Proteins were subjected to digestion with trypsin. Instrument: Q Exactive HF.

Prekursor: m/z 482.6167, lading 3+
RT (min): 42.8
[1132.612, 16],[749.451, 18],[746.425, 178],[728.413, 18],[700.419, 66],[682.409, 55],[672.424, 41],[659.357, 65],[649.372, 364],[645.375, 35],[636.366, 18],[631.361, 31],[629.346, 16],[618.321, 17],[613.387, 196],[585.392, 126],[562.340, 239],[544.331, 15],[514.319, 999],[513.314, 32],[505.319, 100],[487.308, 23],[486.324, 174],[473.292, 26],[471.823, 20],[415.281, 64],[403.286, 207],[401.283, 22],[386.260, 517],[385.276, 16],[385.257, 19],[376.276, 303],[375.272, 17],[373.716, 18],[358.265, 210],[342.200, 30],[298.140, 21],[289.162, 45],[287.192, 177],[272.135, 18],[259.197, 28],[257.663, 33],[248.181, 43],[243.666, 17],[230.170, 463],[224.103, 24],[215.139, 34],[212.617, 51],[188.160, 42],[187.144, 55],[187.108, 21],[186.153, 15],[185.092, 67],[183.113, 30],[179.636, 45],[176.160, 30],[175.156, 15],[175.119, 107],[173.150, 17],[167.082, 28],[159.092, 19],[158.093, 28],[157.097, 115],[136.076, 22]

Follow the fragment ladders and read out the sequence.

A precursor at m/z 482.6167 with charge 3+ means a neutral mass of 1444.828 Da.

y series, read from the C-terminus, beginning at water plus a proton (19.018):
y1 376.276: +357.258 = K(+229.16)
y2 505.319: +129.043 = E
y3 562.340: +57.021 = G
y4 649.372: +87.032 = S
y5 746.425: +97.053 = P
Gap from the last y ion to MH+: 699.41 = an unread stretch

b ions in order from the N-terminus, measured from a proton (1.007):
b1 287.192: +286.185 = G with the terminal +229.16
b2 386.260: +99.068 = V
b3 514.319: +128.059 = Q
b4 613.387: +99.068 = V
b5 700.419: +87.032 = S

The peptide assignment is [+229.1629]-GVQVSPSGEK[+229.1629], for which the calculated mass is 1444.829 Da.

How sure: 99%
Labelled peaks: 157.097 -> internal SP-CO; 167.082 -> internal SP-H2O; 185.092 -> internal SP; 187.108 -> internal VS; 230.170 -> whole tag; 259.197 -> a1; 287.192 -> b1; 358.265 -> a2; 373.716 -> y5++; 376.276 -> y1; 386.260 -> b2; 486.324 -> a3; 487.308 -> y2-H2O; 505.319 -> y2; 514.319 -> b3; 544.331 -> y3-H2O; 562.340 -> y3; 585.392 -> a4; 613.387 -> b4; 631.361 -> y4-H2O; 649.372 -> y4; 672.424 -> a5; 682.409 -> b5-H2O; 700.419 -> b5; 728.413 -> y5-H2O; 746.425 -> y5